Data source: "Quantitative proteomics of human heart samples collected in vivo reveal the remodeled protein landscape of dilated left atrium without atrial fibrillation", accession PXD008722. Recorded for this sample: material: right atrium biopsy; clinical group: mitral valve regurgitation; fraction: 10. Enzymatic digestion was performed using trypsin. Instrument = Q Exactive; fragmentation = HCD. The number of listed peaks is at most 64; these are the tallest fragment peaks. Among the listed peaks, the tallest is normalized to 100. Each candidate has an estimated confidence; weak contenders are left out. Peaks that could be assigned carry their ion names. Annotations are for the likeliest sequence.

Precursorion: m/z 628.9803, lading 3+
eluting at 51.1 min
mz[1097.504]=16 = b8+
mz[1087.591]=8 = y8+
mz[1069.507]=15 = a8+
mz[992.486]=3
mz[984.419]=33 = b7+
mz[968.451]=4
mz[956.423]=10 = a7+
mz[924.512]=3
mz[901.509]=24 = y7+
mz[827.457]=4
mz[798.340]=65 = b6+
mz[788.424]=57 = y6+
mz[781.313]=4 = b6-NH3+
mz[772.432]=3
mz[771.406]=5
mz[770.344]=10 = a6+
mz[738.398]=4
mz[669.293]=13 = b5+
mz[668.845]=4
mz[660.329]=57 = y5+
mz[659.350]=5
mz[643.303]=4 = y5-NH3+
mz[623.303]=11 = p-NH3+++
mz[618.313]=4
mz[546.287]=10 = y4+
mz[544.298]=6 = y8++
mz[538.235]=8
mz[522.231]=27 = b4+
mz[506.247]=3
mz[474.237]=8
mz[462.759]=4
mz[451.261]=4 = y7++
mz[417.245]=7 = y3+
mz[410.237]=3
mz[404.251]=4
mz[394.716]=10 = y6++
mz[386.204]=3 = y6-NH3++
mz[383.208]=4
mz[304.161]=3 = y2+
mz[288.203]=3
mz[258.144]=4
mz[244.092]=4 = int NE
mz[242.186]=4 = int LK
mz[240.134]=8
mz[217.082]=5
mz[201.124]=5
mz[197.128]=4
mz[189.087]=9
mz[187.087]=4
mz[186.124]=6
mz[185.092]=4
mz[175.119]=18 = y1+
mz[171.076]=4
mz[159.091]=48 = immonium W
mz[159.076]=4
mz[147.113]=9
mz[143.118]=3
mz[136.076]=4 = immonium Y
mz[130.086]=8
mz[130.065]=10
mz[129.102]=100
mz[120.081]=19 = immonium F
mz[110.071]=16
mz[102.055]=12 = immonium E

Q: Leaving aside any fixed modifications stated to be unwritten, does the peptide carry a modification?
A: The answer is no.

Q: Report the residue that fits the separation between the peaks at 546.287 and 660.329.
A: Gap of 114.042 observed, consistent with residue mass 114.043 for asparagine (N).

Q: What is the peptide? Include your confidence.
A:
* RYSDFEWLKNELER, probability 0.99

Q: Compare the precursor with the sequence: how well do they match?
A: Error +1.3 ppm vs. calculated m/z 628.9795.